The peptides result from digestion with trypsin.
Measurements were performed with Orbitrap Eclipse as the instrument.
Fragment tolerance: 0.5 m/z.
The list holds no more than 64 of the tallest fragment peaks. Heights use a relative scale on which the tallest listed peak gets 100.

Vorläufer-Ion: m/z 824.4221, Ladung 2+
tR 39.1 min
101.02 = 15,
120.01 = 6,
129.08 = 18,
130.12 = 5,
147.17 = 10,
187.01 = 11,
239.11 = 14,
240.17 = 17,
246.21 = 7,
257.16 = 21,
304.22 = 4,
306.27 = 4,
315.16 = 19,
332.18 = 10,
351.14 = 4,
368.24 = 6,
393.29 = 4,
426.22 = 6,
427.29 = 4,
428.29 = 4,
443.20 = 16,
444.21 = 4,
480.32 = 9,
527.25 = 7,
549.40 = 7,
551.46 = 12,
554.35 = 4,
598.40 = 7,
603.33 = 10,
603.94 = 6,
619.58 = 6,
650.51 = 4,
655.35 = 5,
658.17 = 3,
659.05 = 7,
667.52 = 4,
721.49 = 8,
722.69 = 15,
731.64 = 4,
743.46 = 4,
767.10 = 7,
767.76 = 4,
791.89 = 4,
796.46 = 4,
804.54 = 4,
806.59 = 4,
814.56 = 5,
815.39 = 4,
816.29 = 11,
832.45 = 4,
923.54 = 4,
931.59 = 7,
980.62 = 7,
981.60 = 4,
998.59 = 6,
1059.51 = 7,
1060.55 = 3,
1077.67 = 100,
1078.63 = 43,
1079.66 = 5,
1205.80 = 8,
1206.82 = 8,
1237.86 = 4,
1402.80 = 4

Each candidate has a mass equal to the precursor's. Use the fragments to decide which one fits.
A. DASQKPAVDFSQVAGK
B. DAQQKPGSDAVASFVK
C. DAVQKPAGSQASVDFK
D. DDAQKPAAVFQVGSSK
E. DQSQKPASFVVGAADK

Choice B (DAQQKPGSDAVASFVK).

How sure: 99%
Peak identities: y11+ 1077.67 | y11+ iso1 1078.63 | b3+ 315.16 | y1-H2O+ 129.08 | b4+ 443.20 | y14-H2O++ 722.69 | y5+ 551.46 | b2+ 187.01 | prec-NH3++ 816.29 | y1+ 147.17 | y12++ 603.33 | y4+ 480.32 | y7+ 721.49 | y12+ 1205.80 | y11-H2O+ 1059.51 | y15++ 767.10 | y2+ 246.21 | imm. F 120.01 | b10+ 998.59 | b4-NH3+ 426.22 | y13++ 667.52 | y14++ 731.64 | y3+ 393.29 | b4+ iso1 444.21 | b5-NH3+ 554.35 | y9+ 923.54 | b14+ 1402.80